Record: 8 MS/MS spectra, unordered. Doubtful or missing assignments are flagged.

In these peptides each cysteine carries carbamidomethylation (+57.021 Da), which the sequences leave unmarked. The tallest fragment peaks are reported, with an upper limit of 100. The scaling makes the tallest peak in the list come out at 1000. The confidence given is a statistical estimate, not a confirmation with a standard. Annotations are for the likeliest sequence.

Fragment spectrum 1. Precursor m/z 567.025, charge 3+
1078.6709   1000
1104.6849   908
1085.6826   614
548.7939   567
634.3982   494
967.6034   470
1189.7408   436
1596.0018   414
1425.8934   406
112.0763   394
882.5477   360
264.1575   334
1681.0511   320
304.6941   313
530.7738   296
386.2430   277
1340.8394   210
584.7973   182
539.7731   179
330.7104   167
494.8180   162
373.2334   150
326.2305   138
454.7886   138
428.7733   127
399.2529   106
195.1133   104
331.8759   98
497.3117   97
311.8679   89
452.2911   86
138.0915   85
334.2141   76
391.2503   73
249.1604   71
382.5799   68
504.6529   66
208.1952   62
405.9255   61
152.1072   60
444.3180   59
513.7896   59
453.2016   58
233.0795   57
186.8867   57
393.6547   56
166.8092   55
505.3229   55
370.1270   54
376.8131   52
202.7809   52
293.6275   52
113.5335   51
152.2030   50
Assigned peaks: nothing assigned
Candidates, best first: no reliable match

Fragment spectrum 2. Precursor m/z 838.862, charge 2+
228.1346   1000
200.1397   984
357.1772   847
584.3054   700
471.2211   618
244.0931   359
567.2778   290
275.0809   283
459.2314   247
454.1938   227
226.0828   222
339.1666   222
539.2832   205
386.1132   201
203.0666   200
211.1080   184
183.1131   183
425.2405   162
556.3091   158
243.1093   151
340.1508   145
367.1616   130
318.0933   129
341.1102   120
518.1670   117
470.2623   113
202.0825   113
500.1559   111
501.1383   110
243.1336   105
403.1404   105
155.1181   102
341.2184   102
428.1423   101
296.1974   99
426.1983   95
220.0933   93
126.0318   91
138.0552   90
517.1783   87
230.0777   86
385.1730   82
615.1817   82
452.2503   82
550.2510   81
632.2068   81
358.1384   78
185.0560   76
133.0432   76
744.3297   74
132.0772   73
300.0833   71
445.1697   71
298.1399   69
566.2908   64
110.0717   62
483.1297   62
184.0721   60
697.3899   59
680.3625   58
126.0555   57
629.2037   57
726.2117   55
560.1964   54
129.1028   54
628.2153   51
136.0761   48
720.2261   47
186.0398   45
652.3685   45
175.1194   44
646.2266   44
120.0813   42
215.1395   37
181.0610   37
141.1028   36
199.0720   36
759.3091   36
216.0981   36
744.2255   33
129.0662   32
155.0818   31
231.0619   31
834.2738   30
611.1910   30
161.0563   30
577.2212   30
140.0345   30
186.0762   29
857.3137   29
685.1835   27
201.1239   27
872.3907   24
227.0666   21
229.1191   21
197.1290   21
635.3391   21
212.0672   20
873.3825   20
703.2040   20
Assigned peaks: 220.09 [y2], 577.22 [y5], 228.13 [b2], 357.18 [b3], 471.22 [b4], 584.31 [b5], 697.39 [b6], 202.08 [y2-H2O], 203.07 [y2-NH3], 318.09 [y3-NH3], 445.17 [y4-H2O], 560.20 [y5-NH3], 720.23 [y6-NH3], 834.27 [y7-NH3], 211.11 [b2-NH3], 339.17 [b3-H2O], 340.15 [b3-NH3], 454.19 [b4-NH3], 566.29 [b5-H2O], 567.28 [b5-NH3], 680.36 [b6-NH3], 200.14 [a2], 556.31 [a5], 215.14 [internal LE-CO], 216.10 [internal EN-CO], 226.08 [internal EN-H2O], 230.08 [internal DN], 243.11 [internal NQ], 243.13 [internal LE], 244.09 [internal EN], 275.08 [internal NC], 341.22 [internal NII], 358.14 [internal NQD], 403.14 [internal CNQ], 470.26 [internal LENI], 518.17 [internal ENCN], 133.04 [imm. C(cam)]
Candidates, best first:
1) NLENIIENCNQDNS (confidence 0.99)
Bonds covered: 7 of 13
Peptide ends: one end was not made by the enzyme

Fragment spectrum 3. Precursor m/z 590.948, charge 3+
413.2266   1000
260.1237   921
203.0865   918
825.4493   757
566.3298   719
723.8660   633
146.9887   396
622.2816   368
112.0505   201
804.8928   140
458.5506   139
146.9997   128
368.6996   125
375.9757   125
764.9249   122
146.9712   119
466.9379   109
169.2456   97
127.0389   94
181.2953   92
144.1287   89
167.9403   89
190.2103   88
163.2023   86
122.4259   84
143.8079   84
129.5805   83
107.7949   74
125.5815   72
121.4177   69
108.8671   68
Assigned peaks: nothing assigned
Candidates, best first: unidentified

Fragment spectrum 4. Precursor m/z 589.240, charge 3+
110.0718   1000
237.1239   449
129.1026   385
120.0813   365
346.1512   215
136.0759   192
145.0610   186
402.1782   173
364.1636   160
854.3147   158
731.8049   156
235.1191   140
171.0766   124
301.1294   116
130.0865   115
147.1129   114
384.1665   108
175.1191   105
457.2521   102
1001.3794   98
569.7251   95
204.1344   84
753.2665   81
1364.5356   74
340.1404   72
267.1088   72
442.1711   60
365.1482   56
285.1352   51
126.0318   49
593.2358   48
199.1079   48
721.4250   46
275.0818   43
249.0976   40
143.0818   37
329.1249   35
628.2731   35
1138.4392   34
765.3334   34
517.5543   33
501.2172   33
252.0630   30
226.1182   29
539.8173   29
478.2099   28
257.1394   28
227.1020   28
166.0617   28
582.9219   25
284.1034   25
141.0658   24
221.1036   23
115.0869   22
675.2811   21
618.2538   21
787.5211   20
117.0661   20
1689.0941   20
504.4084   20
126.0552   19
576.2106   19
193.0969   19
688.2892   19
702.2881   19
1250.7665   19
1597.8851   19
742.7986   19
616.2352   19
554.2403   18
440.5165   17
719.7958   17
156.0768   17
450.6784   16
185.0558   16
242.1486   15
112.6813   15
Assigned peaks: 147.11 [y1], 204.13 [y2], 364.16 [y3], 478.21 [y4], 593.24 [y5], 753.27 [y6], 854.31 [y7], 1001.38 [y8], 1138.44 [y9], 569.73 [y9++], 1364.54 [y11], 402.18 [b3], 628.27 [b5], 765.33 [b6], 129.10 [y1-H2O], 130.09 [y1-NH3], 576.21 [y5-NH3], 384.17 [b3-H2O], 237.12 [a2], 199.11 [internal PE-CO], 227.10 [internal PE], 235.12 [internal HP], 249.10 [internal EH-H2O], 257.14 [internal HF-CO], 267.11 [internal EH], 275.08 [internal NC], 285.14 [internal HF], 301.13 [internal YH], 501.22 [internal HPEH], 110.07 [imm. H], 120.08 [imm. F], 136.08 [imm. Y]
Candidates, best first:
1) TYHPEHFTCN[+0.9840]NCGK (confidence 0.80)
2) TYHPEHFTCNN[+0.9840]CGK (confidence 0.20)
The site of the modification is ambiguous.

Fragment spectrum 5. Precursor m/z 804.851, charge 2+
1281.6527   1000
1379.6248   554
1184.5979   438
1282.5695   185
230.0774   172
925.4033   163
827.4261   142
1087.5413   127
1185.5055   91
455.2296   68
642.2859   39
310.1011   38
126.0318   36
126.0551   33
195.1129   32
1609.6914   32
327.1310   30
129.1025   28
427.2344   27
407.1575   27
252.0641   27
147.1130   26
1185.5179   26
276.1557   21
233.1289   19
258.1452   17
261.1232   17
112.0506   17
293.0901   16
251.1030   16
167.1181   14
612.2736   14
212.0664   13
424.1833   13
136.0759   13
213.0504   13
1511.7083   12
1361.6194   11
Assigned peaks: 147.11 [y1], 276.16 [y2], 925.40 [y8], 1185.52 [y10], 1282.57 [y11], 1379.62 [y12], 230.08 [b2], 327.13 [b3], 424.18 [b4], 129.10 [y1-H2O], 258.15 [y2-H2O], 827.43 [y8-H3PO4], 1087.54 [y10-H3PO4], 1184.60 [y11-H3PO4], 1281.65 [y12-H3PO4], 1361.62 [y12-H2O], 212.07 [b2-H2O], 213.05 [b2-NH3], 310.10 [b3-NH3], 407.16 [b4-NH3], 167.12 [internal PP-CO], 195.11 [internal PP], 233.13 [internal PY-CO], 261.12 [internal PY], 455.23 [internal PPPY], 136.08 [imm. Y]
Candidates, best first:
1) DNPPPYPS[+79.9663]QGSLEK (confidence 0.80)
2) DNPPPYPSQGS[+79.9663]LEK (confidence 0.10)
The site of the modification is ambiguous.

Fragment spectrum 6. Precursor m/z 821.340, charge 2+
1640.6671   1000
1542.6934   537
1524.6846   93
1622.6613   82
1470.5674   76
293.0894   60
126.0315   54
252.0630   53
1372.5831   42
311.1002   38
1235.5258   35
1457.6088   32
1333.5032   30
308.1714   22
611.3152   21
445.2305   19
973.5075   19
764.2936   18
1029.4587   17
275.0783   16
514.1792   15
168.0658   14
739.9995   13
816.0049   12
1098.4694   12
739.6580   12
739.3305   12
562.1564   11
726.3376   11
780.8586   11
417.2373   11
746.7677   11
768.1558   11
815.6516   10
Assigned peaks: 611.32 [y5], 726.34 [y6], 1029.46 [y9], 1333.50 [y11], 1470.57 [y12], 764.29 [y13++], 308.17 [b3], 445.23 [b4], 1098.47 [y10-H3PO4], 1235.53 [y11-H3PO4], 1372.58 [y12-H3PO4], 417.24 [a4], 1640.67 [parent]
Candidates, best first:
1) IGHHS[+79.9663]TSDDSSVYR selected as M+1 (confidence 0.85)
Bonds covered: 7 of 13

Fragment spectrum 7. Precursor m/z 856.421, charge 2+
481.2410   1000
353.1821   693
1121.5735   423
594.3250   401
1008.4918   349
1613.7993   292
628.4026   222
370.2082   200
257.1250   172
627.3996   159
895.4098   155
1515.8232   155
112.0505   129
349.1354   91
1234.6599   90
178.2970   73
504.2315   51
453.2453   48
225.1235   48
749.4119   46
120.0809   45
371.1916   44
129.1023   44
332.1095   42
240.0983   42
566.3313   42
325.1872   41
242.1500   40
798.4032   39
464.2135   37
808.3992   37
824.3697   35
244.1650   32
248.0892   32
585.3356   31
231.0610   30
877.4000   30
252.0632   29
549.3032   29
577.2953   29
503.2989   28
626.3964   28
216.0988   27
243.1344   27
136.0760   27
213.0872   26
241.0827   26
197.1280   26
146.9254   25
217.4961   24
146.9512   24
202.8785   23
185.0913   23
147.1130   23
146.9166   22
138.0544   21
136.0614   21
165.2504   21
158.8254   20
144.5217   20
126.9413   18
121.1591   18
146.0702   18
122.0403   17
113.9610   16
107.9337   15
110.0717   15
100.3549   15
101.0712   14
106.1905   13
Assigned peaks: 248.09 [y2], 349.14 [y3], 824.37 [b8], 895.41 [b9], 1008.49 [b10], 1121.57 [b11], 1234.66 [b12], 231.06 [y2-NH3], 332.11 [y3-NH3], 877.40 [b9-H2O], 110.07 [imm. H]
Candidates, best first:
1) ACAGVHDLALLLETND (confidence 0.85)
Bonds covered: 7 of 15
Peptide ends: one end was not made by the enzyme

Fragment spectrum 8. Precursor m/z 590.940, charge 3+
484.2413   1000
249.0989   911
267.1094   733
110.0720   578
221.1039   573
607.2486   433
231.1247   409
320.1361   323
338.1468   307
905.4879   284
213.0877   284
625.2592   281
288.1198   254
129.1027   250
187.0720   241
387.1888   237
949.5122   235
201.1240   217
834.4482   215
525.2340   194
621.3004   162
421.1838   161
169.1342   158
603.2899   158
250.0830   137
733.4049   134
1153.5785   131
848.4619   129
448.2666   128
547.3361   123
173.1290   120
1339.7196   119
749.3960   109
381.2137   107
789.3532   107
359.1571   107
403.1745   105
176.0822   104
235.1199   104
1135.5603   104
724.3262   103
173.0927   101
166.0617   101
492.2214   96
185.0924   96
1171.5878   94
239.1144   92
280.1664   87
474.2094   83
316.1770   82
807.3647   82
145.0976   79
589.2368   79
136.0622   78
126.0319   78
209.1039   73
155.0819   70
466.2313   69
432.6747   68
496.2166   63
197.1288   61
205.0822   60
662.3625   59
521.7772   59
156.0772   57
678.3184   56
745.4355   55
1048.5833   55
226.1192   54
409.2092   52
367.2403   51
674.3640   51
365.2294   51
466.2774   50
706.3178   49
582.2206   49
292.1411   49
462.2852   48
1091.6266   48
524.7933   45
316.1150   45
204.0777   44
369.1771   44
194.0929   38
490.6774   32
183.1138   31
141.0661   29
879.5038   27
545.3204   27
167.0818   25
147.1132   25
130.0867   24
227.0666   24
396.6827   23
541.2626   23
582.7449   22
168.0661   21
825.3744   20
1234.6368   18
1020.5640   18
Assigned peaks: 205.08 [y2], 582.22 [y5], 267.11 [b2], 338.15 [b3], 625.26 [b6], 724.33 [b7], 825.37 [b8], 187.07 [y2-H2O], 288.12 [y3-H3PO4], 387.19 [y4-H3PO4], 484.24 [y5-H3PO4], 621.30 [y6-H3PO4], 749.40 [y7-H3PO4], 848.46 [y8-H3PO4], 949.51 [y9-H3PO4], 1048.58 [y10-H3PO4], 524.79 [y10-H3PO4++], 1234.64 [y12-H3PO4], 249.10 [b2-H2O], 320.14 [b3-H2O], 421.18 [b4-H2O], 492.22 [b5-H2O], 607.25 [b6-H2O], 706.32 [b7-H2O], 807.36 [b8-H2O], 1171.59 [b11-H2O], 239.11 [a2], 145.10 [internal AT-CO], 155.08 [internal AT-H2O], 169.13 [internal PV-CO], 173.09 [internal AT], 173.13 [internal VT-CO], 183.11 [internal VT-H2O], 197.13 [internal PV], 201.12 [internal VT], 209.10 [internal HA], 235.12 [internal HP], 359.16 [internal ATAD], 365.23 [internal VKH], 462.29 [internal VKHP], 466.28 [internal TVKH], 110.07 [imm. H]
Candidates, best first:
1) EHATADVTVKHPVT[+79.9663]EG (confidence 0.99)
Bonds covered: 7 of 15
Peptide ends: one end was not made by the enzyme

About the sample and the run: The sample is from Exaiptasia diaphana. Urea lysis, FASP trypsin/Lys-C digestion, high pH reversed-phase fractionation, TiO2 phosphopeptide enrichment, nanoLC on C18 with Q Exactive HF (DDA) or Orbitrap Fusion Lumos (DIA). Digestion was done with trypsin. These are deconvoluted peaks, so an ion of higher charge, the precursor included, can appear at its 1+ m/z.